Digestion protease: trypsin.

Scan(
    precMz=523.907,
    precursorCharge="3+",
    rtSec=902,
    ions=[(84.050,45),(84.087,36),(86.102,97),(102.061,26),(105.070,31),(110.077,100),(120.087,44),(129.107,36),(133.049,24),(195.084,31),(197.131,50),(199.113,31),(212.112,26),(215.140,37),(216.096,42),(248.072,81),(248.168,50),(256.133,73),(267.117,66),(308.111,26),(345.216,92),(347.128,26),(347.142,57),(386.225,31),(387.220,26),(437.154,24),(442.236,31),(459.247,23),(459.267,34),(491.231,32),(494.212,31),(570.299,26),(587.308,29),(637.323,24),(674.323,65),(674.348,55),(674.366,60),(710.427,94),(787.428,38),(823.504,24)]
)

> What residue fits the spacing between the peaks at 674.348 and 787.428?
The distance between the peaks is 113.080, which fits the residue mass of leucine or isoleucine (L/I), 113.084.

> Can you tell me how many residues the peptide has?
13 residues.

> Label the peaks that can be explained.
248.072	b2
248.168	y2
345.216	y3
347.142	b3
437.154	int. FC(cam)E
442.236	y4-NH3
459.247	y4
494.212	b4
570.299	y5-NH3
587.308	y5
674.348	y6
787.428	y7

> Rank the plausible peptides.
  SC(cam)VFC(cam)EISQNPTK	confident